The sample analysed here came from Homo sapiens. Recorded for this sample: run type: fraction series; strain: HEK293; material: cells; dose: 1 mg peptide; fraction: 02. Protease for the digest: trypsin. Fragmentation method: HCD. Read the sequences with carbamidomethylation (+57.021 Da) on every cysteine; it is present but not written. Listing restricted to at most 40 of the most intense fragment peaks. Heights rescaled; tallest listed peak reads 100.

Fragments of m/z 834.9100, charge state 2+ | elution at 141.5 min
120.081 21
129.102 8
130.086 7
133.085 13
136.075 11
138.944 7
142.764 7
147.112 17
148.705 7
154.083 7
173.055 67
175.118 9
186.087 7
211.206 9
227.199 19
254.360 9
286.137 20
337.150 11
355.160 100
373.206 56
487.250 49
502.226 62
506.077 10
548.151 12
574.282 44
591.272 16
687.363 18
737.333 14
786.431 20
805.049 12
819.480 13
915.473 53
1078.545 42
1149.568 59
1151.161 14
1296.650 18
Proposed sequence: (carb)-EISFAYEVLSNPEK
ID confidence: 99%
Mods: carbamylation on the N-terminus; Elemental formula: C75H113N17O26; Error: +0.7 ppm; Bonds covered: 12 of 13; Source protein: DnaJ homolog subfamily A member 2 (DNAJA2, O60884); Protein positions: 49-62
Assignments: b3-H2O = 355.16 | b1 = 173.06 | b4-H2O = 502.23 | y10 = 1149.57 | y3 = 373.21 | y8 = 915.47 | y4 = 487.25 | y5 = 574.28 | y9 = 1078.55 | imm(F) = 120.08 | b2 = 286.14 | y7 = 786.43 | y11 = 1296.65 | y6 = 687.36 | y1 = 147.11 | b5 = 591.27 | imm(Y) = 136.08 | y1-H2O = 129.10 | y1-NH3 = 130.09